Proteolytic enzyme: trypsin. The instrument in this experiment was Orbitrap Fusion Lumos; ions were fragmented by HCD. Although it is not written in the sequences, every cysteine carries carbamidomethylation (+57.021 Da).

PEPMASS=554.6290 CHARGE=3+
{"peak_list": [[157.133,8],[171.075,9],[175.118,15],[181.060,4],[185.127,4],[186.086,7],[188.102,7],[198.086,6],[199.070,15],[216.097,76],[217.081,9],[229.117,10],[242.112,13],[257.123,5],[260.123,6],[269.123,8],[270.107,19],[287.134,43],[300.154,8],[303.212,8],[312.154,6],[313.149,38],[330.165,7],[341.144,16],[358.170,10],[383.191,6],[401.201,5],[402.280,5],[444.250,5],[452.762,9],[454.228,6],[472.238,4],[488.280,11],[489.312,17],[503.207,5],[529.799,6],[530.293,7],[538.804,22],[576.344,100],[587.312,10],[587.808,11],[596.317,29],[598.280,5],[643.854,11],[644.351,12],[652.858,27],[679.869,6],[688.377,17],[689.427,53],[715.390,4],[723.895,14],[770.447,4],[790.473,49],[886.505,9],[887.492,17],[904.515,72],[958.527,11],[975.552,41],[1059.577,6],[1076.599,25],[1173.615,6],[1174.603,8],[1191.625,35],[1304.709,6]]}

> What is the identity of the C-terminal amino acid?
Arginine [R].

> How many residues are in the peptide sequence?
16 residues long.

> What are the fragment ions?
* 175.118 = y1
* 303.212 = y2
* 402.280 = y3
* 489.312 = y4
* 576.344 = y5
* 689.427 = y6
* 790.473 = y7
* 904.515 = y8
* 452.762 = y8++
* 975.552 = y9
* 488.280 = y9++
* 1076.599 = y10
* 538.804 = y10++
* 1191.625 = y11
* 596.317 = y11++
* 1304.709 = y12
* 652.858 = y12++
* 688.377 = y13++
* 723.895 = y14++
* 216.097 = b2
* 287.134 = b3
* 358.170 = b4
* 886.505 = y8-H2O
* 887.492 = y8-NH3
* 444.250 = y8-NH3++
* 958.527 = y9-NH3
* 1059.577 = y10-NH3
* 529.799 = y10-H2O++
* 530.293 = y10-NH3++
* 1173.615 = y11-H2O
* 1174.603 = y11-NH3
* 587.312 = y11-H2O++
* 587.808 = y11-NH3++
* 643.854 = y12-H2O++
* 644.351 = y12-NH3++
* 679.869 = y13-NH3++
* 198.086 = b2-H2O
* 199.070 = b2-NH3
* 269.123 = b3-H2O
* 270.107 = b3-NH3
* 341.144 = b4-NH3
* 454.228 = b5-NH3
* 188.102 = a2
* 157.133 = int(AL-CO)
* 185.127 = int(AL)
* 186.086 = int(NA)
* 217.081 = int(DT)
* 229.117 = int(LD)
* 257.123 = int(NAA)
* 300.154 = int(ALD)
* 312.154 = int(LDT-H2O)
* 330.165 = int(LDT)
* 401.201 = int(ALDT)

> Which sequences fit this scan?
#1 TNAALDTANTISSVKR: confident

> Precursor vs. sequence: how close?
m/z calculated: 554.6321. Resulting error: -5.6 ppm.